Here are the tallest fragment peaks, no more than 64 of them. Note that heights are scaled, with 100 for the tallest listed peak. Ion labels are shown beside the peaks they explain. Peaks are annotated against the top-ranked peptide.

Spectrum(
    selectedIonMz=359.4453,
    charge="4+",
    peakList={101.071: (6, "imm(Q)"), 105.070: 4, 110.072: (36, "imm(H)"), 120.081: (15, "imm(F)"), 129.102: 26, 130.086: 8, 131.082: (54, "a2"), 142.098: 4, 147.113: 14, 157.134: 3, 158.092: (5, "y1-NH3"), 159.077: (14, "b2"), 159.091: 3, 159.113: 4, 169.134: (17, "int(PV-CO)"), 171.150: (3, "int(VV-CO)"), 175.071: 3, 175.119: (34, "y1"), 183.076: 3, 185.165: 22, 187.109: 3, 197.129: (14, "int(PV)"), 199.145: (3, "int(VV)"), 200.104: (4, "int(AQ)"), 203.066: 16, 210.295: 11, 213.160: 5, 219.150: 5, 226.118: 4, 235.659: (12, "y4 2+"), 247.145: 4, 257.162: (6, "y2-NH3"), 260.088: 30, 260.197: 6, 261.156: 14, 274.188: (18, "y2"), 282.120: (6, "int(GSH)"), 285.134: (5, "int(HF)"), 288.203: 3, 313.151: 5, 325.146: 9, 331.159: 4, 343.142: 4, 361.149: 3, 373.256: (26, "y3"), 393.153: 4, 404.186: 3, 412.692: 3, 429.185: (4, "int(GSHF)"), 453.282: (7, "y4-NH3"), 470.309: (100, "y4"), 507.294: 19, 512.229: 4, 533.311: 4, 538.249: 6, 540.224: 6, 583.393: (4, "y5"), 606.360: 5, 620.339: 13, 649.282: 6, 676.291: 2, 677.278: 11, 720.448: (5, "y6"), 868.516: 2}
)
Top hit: SAQGSHFHIPVVR
Estimated probability: 0.99
Modified residues: none | Calculated monoisotopic mass: 1433.7528 Da | Cleavages seen: 7 of 12 | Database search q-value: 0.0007 | Taxon: Bacillus subtilis

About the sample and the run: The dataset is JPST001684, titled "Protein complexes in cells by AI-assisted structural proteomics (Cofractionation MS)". Derived from Bacillus subtilis subsp. subtilis str. 168. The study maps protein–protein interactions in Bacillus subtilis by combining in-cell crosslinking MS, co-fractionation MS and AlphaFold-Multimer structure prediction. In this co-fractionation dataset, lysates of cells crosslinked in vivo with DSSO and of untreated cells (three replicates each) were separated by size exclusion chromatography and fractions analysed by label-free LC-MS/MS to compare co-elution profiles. Sample details: strain: 168. The protein sample was treated with trypsin for digestion. Instrument = Q Exactive.